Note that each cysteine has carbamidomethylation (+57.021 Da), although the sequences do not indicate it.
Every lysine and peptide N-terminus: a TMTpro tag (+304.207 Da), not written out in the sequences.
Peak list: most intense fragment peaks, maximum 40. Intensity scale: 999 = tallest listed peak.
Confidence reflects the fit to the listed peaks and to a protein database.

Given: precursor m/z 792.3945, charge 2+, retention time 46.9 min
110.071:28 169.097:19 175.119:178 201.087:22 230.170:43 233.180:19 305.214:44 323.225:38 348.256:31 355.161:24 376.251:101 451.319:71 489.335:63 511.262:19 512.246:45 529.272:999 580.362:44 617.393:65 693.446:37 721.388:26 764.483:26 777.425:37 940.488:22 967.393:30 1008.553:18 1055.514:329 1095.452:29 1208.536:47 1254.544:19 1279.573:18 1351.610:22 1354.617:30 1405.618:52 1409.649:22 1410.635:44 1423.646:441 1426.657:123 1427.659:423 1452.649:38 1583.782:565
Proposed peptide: ALQCYDPAADR 0.99
Modified residues: only the fixed ones
Chemical formula: C61[13C]7H107N17[15N]2O22S
Intensity explained: 62%
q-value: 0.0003
Protein: Kelch-like family member 26 (Klhl26, A0ABK0LIM8)
Measured neutral mass: 1582.774 Da
Order not shown by the fragments: P7-D10
Explained peaks:
y5	529.272
parent	1583.782
b6	1055.514
y1	175.119
b1	376.251
b3	617.393
b2	489.335
y10	1208.536
y5-NH3	512.246
cleaved tag	305.214
b4	777.425
a1	348.256
y8	967.393
y9	1095.452
DPAA internal	355.161
b5	940.488
PA internal	169.097
y5-H2O	511.262

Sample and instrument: The sample was obtained from Rattus norvegicus. Digested with trypsin. The measurements were made on Q Exactive HF.